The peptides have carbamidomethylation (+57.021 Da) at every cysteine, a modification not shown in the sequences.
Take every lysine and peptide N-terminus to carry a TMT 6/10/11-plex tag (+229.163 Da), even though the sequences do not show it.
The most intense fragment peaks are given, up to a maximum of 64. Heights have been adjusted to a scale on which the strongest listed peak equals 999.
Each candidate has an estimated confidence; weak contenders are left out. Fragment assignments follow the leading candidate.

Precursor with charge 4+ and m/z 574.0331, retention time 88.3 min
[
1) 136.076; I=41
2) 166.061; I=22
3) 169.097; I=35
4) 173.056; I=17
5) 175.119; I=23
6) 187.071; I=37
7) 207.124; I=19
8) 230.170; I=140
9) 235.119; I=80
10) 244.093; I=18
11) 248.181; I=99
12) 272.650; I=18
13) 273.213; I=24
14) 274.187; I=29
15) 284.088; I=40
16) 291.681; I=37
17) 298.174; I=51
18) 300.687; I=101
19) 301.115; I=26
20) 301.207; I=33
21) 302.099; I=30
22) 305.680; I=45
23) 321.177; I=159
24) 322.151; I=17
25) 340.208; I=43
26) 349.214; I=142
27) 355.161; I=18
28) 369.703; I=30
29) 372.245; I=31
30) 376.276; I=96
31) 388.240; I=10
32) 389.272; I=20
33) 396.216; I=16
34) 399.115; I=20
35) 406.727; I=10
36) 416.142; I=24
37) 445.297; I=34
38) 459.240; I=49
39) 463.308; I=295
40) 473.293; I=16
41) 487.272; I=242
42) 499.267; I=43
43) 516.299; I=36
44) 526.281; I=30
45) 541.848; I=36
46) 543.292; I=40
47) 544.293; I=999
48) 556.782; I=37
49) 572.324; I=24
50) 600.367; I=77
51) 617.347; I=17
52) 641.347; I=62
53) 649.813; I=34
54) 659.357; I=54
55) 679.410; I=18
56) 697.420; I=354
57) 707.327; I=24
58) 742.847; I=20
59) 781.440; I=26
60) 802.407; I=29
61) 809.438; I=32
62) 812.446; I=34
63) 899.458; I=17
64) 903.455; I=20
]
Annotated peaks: y1 (376.276) | y2 (463.308) | y3 (600.367) | y3^2 (300.687) | y4 (697.420) | y4^2 (349.214) | y5 (812.446) | y5^2 (406.727) | y7^2 (499.267) | y8^2 (556.782) | y10^2 (649.813) | y11^2 (707.327) | y12^2 (742.847) | b1 (301.207) | b2 (372.245) | b3 (487.272) | b4 (544.293) | b5 (641.347) | b7 (809.438) | y2-18 (445.297) | y3-18^2 (291.681) | y4-18 (679.410) | y4-18^2 (340.208) | b4-18 (526.281) | a1 (273.213) | a4 (516.299) | a7 (781.440) | PA internal (169.097) | DG internal (173.056) | AD internal (187.071) | PH-28 internal (207.124) | PH internal (235.119) | QD internal (244.093) | DGE-18 internal (284.088) | DGQ internal (301.115) | DGE internal (302.099) | PHS internal (322.151) | PAAD internal (355.161) | DGQD internal (416.142) | cleaved tag (230.170)
Shortlist:
- AADGPPAADGEDGQDPHSK (prob. 99%)
Formula: C90[13C]8H151N25[15N]2O36
Explained intensity: 79%
Protein match: Thioredoxin domain-containing protein 5 (TXNDC5, Q8NBS9)
Residues: 45-63
Precursor neutral mass: 2292.103 Da
Order not fixed by the main ion series: P6-A7, G10-E11, G13-Q14

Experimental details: Organism: Homo sapiens. Recorded for this sample: material: lung tissue; clinical group: never-smoker lung adenocarcinoma without EGFR or ALK alteration; extract: tryptic peptides, high-pH reversed-phase fraction, global proteome; fraction: 24. Protease used: trypsin. For these measurements the instrument was Q Exactive and fragmentation was done by HCD.